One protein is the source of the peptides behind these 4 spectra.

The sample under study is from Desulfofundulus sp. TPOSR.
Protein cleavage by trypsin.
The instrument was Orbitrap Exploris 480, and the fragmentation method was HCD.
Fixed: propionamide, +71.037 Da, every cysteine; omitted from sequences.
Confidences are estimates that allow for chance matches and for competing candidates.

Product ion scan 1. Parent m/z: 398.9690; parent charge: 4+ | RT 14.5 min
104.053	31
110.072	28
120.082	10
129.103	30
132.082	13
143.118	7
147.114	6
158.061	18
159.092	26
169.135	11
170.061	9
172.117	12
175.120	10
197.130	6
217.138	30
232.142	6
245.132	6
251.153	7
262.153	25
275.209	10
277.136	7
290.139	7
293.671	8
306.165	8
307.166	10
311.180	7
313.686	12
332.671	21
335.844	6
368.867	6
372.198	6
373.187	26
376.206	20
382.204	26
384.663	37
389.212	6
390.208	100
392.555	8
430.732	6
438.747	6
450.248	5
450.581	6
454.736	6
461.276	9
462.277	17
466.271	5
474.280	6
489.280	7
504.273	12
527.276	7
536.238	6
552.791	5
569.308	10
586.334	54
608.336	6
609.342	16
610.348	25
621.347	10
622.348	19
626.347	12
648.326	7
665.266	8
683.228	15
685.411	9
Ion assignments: immonium M (104.05); immonium H (110.07); immonium F (120.08); int. VP-CO (169.14); y1 (175.12); int. VP (197.13); a2 (217.14); b2 (245.13); int. LH (251.15); y2 (262.15); y5 2+ (293.67); b10 3+ (368.87); y3-H2O (372.20); y3-NH3 (373.19); y3 (390.21); y12 3+ (450.25); y12 3+ isotope (450.58); b8 2+ (454.74); y4 (489.28); b9 2+ (504.27); b10 2+ (552.79); y5-NH3 (569.31); y5 (586.33); y6 (685.41)
Top candidate: MLHGFGHKVPVQSR (very strong)

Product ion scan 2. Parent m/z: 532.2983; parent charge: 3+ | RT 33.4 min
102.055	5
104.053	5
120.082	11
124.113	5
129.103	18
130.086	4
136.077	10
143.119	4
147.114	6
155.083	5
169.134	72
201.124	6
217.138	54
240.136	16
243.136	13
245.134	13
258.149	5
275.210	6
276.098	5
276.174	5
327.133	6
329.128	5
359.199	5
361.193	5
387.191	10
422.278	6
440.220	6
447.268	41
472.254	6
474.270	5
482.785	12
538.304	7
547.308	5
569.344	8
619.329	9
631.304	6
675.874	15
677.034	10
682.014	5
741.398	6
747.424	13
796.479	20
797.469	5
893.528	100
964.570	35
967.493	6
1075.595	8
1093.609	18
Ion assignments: immonium E (102.06); immonium M (104.05); immonium F (120.08); y1-H2O (129.10); y1-NH3 (130.09); y1 (147.11); int. PG (155.08); int. SI (201.12); a2 (217.14); int. IE (243.14); b2 (245.13); y2 (275.21); int. FK (276.17); int. GSIE (387.19); y3 (422.28); y8 2+ (447.27); int. PGGLF (472.25); y9-NH3 2+ (474.27); y9 2+ (482.79); y10-H2O 2+ (538.30); y10 2+ (547.31); y4 (569.34); int. PGGLFF (619.33); b6 (631.30); y13 2+ (675.87); y14 2+ (741.40); y7 (796.48); y8 (893.53); y9 (964.57); y10-H2O (1075.60); y10 (1093.61)
Top candidate: LMGSIEAPGGLFFKK (very strong)

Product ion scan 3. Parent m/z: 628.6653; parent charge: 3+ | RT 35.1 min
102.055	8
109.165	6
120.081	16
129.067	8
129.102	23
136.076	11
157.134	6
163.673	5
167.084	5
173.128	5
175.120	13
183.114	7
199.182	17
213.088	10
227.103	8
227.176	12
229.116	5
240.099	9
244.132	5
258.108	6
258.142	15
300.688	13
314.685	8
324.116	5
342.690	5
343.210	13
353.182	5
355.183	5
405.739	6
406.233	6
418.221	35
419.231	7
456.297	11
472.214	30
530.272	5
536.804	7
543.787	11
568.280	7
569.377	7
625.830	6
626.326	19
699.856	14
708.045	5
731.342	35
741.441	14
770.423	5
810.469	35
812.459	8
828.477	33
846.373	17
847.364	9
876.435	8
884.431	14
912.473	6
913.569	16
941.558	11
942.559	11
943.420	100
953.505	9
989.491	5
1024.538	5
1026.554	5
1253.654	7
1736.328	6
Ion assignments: immonium E (102.06); immonium F (120.08); immonium Y (136.08); y1 (175.12); int. LL-CO (199.18); int. PD (213.09); int. LL (227.18); b4 2+ (258.14); b5 2+ (314.69); b7-H2O 2+ (405.74); b7-NH3 2+ (406.23); b3 (418.22); y7 2+ (472.21); y4 (568.28); y5 (731.34); b6 (741.44); b7-H2O (810.47); b7 (828.48); y6 (846.37); a8 (913.57); b8 (941.56); b8 isotope (942.56); y7 (943.42)
Top candidate: RFNPLLSIPDYEYTR (very strong)

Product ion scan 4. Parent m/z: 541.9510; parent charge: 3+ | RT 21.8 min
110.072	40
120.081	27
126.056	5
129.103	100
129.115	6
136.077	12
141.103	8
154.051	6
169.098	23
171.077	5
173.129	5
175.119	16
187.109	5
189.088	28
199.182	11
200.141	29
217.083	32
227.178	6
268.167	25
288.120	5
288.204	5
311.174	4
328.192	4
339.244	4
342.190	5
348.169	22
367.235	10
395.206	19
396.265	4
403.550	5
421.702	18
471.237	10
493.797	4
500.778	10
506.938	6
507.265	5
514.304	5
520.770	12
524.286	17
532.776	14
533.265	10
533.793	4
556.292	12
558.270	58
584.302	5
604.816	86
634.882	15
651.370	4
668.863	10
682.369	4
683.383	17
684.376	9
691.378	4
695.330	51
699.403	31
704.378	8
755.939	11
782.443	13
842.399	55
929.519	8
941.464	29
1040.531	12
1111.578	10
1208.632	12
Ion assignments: immonium H (110.07); immonium F (120.08); immonium R (129.12); immonium Y (136.08); int. PA-CO (141.10); int. PA (169.10); y1 (175.12); a2 (189.09); int. AK (200.14); b2 (217.08); int. PAV (268.17); b3 (288.12); b7 2+ (342.19); y5 2+ (348.17); int. PAVV (367.24); y3 (395.21); int. KPAV (396.27); y6 2+ (421.70); y7 2+ (471.24); int. PAVVF (514.30); y8 2+ (520.77); b10 2+ (533.79); y9 2+ (556.29); y4 (558.27); b6 (584.30); y10 2+ (604.82); y11 2+ (668.86); b7 (683.38); y5 (695.33); y12 2+ (704.38); b8 (782.44); y6 (842.40); b9 (929.52); y7 (941.46); y8 (1040.53); y9 (1111.58); y10 (1208.63)
Top candidate: SEAKPAVVFHYGYR (very strong)

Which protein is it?
Thiosulfate reductase / polysulfide reductase chain A (SAMN02745219_00144, A0A1M6AHT1, Desulfofundulus thermosubterraneus).

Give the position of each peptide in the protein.
SEAKPAVVFHYGYR (280-293), LMGSIEAPGGLFFKK (313-327), RFNPLLSIPDYEYTR (393-407), MLHGFGHKVPVQSR (645-658).

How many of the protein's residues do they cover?
covered=58; length=694 residues; coverage=8%